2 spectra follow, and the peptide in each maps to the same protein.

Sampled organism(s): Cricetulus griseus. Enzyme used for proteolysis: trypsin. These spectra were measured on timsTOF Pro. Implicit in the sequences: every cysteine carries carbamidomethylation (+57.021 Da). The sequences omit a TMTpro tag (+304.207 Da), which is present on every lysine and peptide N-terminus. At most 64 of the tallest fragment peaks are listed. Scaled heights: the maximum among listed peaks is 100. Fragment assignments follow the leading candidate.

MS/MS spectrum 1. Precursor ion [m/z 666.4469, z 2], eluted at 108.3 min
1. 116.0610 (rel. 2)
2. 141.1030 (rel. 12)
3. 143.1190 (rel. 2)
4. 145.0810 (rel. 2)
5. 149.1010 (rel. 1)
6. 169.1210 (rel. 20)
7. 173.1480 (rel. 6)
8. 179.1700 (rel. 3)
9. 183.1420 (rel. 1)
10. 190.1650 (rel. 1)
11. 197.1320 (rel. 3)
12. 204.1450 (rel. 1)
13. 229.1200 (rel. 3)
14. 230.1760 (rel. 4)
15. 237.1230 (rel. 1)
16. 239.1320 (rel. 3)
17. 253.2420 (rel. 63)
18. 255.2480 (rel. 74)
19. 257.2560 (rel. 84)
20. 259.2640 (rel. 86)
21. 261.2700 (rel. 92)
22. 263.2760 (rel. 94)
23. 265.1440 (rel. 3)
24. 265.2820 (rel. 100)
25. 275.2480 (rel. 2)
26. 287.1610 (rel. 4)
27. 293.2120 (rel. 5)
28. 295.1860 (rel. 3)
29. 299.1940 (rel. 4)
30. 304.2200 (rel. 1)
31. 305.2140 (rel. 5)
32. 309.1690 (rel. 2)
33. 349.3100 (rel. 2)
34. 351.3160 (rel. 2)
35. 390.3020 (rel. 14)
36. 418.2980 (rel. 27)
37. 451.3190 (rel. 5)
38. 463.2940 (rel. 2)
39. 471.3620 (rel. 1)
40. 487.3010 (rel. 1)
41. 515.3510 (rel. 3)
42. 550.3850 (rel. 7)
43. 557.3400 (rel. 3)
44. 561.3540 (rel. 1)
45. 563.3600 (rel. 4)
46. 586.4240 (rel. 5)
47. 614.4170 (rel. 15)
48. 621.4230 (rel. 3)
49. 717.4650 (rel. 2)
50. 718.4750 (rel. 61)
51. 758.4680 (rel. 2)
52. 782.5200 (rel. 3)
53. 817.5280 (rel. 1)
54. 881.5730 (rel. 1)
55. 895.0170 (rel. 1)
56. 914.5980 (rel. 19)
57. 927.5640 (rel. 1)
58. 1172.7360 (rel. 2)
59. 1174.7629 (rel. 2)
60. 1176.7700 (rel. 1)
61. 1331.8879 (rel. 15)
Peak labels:
- y1, 451.3190
- y2, 550.3850
- y3, 621.4230
- y4, 718.4750
- y6, 914.5980
- b1, 418.2980
- b2, 515.3510
- b3, 614.4170
- b6, 881.5730
- a1, 390.3020
- a3, 586.4240
- precursor, 1331.8879
- whole tag, 305.2140
Ranked matches:
- LPVPAVK, probability 99%

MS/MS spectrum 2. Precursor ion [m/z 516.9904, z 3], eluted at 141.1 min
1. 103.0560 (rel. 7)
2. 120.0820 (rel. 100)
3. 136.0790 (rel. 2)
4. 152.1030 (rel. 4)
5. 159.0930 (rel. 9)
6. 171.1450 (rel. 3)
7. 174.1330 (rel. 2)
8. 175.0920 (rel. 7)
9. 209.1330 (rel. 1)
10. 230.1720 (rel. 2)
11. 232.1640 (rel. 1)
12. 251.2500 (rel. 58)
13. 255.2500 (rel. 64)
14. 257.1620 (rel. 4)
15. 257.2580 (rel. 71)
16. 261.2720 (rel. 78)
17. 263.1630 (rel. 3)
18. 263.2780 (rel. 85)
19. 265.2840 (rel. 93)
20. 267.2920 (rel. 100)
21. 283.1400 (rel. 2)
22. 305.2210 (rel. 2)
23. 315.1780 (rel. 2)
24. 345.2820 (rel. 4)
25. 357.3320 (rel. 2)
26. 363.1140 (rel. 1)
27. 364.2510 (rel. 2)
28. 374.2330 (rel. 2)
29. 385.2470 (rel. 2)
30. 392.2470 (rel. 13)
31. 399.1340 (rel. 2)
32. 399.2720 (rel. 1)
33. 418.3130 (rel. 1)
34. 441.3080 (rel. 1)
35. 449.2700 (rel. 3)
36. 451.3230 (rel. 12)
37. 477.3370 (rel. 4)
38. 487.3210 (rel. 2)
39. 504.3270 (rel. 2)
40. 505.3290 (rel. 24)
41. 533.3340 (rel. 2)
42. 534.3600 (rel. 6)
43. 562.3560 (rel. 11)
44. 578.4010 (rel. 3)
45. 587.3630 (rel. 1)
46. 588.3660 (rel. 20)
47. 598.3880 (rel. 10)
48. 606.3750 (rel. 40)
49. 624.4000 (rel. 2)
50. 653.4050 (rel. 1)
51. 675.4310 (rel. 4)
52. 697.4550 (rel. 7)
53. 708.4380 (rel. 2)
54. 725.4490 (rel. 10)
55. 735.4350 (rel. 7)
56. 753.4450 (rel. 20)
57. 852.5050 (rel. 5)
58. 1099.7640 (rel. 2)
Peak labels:
- y1, 451.3230
- y2, 598.3880
- y3, 697.4550
- b1, 392.2470
- b2, 505.3290
- b3, 606.3750
- b4, 753.4450
- b5, 852.5050
- b2-18, 487.3210
- b3-18, 588.3660
- b4-18, 735.4350
- a1, 364.2510
- a2, 477.3370
- a4, 725.4490
- imm(F), 120.0820
Ranked matches:
- SLTFVVFK, probability 99%

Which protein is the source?
Carnitine O-palmitoyltransferase 1, liver isoform (Cpt1a, A0A8C2QKQ4).

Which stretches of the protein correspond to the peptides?
LPVPAVK (174-180), SLTFVVFK (456-463).

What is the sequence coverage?
Together they cover 15 out of 773 residues (2%).